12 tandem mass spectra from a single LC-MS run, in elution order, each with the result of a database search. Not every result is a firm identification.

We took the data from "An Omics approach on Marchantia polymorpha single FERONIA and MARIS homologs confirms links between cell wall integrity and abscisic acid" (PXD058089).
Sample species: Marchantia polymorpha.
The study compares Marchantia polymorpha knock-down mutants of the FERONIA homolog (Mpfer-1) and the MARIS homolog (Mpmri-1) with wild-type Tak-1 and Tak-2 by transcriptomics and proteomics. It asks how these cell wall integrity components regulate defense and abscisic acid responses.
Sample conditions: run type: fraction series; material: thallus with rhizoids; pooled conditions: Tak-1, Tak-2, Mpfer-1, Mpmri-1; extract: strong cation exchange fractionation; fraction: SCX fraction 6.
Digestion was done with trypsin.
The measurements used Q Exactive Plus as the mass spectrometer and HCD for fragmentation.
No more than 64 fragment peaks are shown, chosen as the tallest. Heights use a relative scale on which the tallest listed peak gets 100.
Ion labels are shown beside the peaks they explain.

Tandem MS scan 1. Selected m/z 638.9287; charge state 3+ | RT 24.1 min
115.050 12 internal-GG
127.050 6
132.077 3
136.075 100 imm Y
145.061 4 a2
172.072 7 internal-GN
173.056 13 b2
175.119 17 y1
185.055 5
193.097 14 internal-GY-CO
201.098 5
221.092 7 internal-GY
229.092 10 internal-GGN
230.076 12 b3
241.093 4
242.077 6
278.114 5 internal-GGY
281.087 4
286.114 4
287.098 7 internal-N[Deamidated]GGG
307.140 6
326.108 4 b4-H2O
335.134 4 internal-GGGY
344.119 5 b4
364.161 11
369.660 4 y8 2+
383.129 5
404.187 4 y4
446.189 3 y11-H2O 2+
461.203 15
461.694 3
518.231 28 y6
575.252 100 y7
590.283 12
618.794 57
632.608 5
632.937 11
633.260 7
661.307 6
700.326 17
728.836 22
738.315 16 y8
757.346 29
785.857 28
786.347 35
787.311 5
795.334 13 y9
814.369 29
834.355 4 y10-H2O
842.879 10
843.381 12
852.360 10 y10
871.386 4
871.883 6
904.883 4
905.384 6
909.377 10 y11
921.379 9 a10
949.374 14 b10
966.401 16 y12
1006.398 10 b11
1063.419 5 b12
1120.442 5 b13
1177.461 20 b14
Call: DGGNRN[Deamidated]GGGYGGGGYGGGGGDR, 0.85

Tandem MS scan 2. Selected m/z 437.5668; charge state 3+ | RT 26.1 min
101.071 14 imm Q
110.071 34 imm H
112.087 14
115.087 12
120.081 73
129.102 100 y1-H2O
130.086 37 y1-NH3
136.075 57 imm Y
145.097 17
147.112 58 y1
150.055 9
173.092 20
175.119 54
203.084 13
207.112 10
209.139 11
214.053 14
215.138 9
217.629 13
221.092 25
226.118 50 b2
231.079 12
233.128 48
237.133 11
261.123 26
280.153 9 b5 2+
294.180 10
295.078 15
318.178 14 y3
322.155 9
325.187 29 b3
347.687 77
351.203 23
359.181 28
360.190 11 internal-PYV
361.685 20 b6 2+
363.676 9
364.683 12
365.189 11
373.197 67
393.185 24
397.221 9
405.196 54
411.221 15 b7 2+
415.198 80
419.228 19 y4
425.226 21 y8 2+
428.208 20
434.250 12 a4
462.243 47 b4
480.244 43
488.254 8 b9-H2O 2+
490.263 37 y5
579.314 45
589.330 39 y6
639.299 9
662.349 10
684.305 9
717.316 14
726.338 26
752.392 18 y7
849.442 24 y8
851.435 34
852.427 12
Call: PQVHPYVATGNK, 0.99

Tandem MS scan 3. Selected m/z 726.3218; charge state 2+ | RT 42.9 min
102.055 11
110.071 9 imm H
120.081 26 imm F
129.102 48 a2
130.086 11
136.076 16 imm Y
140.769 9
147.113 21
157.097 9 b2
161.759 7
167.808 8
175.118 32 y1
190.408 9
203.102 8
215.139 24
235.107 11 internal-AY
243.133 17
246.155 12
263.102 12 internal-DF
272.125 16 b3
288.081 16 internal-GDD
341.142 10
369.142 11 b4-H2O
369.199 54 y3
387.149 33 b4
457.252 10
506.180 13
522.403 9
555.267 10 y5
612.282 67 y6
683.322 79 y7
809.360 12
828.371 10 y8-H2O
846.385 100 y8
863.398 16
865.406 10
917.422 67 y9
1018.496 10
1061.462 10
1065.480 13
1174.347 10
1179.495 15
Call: VGDDFAYAGADGHR via the M+1 peak, 0.99

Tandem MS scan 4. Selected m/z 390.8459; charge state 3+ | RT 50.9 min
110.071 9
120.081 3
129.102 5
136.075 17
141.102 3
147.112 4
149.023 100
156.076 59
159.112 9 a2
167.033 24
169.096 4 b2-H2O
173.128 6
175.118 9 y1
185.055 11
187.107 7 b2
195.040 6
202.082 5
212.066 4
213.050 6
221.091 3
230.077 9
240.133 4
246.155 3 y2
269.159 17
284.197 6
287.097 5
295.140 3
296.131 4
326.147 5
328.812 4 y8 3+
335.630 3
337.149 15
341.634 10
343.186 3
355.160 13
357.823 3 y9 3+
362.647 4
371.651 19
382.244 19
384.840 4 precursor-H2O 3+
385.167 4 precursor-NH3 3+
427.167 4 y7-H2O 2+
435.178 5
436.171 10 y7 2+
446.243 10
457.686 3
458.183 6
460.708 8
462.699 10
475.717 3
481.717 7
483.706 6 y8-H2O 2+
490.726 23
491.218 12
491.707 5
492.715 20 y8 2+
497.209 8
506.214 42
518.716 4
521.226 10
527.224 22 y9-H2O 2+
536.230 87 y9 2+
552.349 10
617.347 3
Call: VSLEAC[Carbamidomethyl]VQAR and a calcium ion in place of two protons (+37.947 Da), position not fixed by the fragments, 0.85

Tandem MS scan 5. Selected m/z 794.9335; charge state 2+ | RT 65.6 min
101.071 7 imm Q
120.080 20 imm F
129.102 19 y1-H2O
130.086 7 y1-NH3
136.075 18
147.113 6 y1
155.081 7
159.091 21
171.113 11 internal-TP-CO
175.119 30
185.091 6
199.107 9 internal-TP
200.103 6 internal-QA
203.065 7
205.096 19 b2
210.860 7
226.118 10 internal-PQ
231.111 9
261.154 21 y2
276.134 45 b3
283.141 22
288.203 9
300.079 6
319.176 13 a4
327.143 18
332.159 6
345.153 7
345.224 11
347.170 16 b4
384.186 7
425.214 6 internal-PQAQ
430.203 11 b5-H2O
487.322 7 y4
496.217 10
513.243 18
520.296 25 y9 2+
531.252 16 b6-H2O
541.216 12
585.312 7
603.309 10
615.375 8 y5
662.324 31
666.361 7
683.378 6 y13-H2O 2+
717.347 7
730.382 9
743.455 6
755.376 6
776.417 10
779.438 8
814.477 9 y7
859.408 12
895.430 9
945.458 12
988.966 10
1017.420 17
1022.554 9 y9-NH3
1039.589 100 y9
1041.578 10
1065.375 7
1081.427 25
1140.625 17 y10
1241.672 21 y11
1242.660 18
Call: FGAATTPQAQQLLNK via the M+1 peak, 0.99

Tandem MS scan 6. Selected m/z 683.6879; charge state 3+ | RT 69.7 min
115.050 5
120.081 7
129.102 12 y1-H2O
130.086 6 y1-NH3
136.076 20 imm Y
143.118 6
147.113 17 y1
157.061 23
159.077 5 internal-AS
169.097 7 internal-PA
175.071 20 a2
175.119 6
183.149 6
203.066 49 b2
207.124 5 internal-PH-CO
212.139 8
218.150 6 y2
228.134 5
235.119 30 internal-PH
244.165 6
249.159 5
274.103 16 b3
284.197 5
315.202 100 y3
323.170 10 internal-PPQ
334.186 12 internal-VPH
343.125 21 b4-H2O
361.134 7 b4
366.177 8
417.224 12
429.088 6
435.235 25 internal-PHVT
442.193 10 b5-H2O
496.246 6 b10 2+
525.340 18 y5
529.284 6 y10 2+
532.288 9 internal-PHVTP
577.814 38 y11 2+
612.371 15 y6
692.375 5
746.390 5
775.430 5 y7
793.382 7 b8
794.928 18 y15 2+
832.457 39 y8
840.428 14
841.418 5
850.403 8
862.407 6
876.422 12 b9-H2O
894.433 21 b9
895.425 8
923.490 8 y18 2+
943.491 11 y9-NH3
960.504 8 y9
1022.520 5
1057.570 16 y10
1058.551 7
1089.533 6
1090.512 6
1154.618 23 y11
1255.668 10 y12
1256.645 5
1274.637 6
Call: SDASVPHVTPPQGYSPIPAK via the M+1 peak, 0.99

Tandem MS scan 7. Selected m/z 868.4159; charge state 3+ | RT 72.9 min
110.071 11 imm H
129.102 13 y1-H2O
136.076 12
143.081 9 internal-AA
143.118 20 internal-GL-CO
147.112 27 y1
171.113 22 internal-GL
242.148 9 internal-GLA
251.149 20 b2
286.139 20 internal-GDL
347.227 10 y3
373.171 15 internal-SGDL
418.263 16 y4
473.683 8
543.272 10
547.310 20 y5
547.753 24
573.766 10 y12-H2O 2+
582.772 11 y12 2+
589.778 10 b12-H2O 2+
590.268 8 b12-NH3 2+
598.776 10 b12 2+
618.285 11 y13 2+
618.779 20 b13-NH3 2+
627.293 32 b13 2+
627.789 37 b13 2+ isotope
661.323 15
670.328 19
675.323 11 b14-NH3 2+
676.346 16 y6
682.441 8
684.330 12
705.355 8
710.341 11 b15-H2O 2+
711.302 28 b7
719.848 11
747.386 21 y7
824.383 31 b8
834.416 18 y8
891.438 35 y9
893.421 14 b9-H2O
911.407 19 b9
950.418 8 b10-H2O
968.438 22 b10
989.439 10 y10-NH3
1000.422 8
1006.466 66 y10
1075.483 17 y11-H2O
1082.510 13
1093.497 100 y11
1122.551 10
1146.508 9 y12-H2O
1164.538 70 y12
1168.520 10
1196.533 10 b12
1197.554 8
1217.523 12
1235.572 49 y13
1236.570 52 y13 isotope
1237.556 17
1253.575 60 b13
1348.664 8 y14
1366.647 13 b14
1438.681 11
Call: LHSNSGDLSGLDGLAASN[Deamidated]GSAEEATVK via the M+2 peak, 0.90

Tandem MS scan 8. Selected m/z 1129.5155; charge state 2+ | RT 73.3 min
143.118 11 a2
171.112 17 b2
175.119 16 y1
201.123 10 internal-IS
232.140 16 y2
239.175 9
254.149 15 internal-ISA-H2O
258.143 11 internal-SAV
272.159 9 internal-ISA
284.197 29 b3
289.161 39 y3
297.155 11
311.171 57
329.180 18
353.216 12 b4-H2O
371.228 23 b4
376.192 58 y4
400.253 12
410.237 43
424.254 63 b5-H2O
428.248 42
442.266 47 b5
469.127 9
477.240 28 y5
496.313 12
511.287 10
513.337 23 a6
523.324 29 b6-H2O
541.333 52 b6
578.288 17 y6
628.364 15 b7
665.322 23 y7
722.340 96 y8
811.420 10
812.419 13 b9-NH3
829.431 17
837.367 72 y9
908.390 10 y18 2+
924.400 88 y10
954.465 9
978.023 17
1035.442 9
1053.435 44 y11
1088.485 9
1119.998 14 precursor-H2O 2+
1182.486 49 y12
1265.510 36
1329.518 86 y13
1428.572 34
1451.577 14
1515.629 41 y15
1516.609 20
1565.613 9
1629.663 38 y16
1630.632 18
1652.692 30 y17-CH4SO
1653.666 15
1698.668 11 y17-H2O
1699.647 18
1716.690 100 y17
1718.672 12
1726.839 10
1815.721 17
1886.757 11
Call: GLISAVSNSVM[Oxidation]EESN[Deamidated]GSTTSGGR via the M+1 peak, 0.90

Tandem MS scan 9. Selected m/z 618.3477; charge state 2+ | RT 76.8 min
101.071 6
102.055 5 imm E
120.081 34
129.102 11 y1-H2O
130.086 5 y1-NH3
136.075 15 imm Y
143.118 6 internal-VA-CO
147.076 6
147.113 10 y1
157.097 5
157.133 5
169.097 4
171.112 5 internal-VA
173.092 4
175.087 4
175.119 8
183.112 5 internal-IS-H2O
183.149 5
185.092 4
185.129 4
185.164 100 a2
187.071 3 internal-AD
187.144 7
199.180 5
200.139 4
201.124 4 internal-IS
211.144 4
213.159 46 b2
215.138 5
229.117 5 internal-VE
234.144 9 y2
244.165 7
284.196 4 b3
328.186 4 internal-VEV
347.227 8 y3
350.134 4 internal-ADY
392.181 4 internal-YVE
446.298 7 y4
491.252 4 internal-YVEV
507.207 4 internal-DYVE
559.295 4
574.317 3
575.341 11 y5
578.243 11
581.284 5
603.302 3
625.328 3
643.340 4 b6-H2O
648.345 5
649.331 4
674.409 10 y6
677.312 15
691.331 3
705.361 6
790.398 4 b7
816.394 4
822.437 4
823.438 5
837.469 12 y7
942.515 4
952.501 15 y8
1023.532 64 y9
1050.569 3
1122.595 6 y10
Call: LVADYVEVISK, 0.99

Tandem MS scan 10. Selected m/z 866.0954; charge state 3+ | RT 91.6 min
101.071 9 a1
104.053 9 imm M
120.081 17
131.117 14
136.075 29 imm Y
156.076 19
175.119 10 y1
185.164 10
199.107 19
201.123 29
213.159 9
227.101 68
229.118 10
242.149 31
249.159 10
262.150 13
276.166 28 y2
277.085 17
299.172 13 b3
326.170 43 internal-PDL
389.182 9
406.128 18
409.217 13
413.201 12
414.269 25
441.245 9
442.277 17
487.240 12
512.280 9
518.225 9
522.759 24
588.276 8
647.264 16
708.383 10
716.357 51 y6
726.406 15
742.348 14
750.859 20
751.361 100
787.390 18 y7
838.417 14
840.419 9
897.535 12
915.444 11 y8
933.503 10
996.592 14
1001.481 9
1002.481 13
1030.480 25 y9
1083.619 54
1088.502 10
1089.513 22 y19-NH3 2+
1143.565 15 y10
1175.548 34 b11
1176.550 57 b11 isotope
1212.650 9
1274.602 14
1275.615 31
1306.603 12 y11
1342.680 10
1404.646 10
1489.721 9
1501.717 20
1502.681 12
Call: QAVTAM[Oxidation]VQQAMLYIDQAPDLDTR via the M+2 peak, 0.85

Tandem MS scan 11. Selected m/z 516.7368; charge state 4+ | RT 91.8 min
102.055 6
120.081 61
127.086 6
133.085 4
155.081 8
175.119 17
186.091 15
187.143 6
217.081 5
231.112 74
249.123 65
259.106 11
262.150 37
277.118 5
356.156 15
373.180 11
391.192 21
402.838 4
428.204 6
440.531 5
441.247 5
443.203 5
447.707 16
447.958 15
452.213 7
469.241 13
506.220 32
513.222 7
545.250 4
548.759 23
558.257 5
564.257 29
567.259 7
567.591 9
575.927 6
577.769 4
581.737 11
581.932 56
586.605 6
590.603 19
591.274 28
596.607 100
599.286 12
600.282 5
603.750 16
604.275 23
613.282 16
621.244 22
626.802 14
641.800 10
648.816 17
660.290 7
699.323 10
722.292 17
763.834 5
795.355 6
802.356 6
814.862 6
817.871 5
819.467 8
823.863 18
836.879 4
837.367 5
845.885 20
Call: unknown

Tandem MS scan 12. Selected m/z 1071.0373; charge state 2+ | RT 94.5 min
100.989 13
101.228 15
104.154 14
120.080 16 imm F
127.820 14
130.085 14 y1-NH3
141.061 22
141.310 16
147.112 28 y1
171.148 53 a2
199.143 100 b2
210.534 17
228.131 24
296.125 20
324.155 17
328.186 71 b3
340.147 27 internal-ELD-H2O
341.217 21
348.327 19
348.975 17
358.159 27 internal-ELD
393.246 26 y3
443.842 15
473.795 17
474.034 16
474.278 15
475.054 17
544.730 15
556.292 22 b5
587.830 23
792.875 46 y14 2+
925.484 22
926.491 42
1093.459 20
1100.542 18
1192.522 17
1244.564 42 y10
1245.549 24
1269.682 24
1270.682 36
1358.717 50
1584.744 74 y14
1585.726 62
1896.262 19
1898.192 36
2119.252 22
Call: VVELDPSGVMDDYEVVFVK via the M+1 peak, 0.80